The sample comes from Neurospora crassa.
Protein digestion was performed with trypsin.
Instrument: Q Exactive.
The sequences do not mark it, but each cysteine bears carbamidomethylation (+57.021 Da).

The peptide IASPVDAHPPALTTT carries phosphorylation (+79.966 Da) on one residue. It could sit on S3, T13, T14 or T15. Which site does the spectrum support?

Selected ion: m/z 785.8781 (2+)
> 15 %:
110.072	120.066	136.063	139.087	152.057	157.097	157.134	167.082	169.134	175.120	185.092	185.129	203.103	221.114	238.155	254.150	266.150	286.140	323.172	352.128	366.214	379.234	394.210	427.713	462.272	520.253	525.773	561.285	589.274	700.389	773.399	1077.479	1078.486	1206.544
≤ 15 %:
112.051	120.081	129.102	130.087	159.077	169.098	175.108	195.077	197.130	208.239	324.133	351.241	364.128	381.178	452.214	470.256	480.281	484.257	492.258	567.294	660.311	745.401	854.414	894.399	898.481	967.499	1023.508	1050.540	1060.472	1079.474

The observation of b(3) at 352.128, y(7) at 700.389 and y(10) at 1023.508 is consistent with S3 and inconsistent with T13. On the basis of y(2) at 221.114, b(3) at 352.128 and y(7) at 700.389, the site that fits is S3, not T14. y(2) at 221.114, b(3) at 352.128 and y(7) at 700.389 can be explained by S3 but not by T15. Result: site S3, IAS(+79.97)PVDAHPPALTTT.

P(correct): 0.99
Annotation: PPA internal 266.150; y(7) 700.389; y(2)-H2O 203.103; y(2) 221.114; b(3)-H3PO4 254.150; b(3) 352.128; b(2) 185.129; a(2) 157.134; VDA internal 286.140; y(1) 120.066; PPAL internal 379.234; b(8)-H3PO4 773.399; PVDAH internal 520.253; H immonium 110.072; b(10)-H3PO4++ 484.257; PPALT internal 480.281; b(10)-H3PO4 967.499; a(3) 324.133; y(10) 1023.508; S(+79.97)PV internal 364.128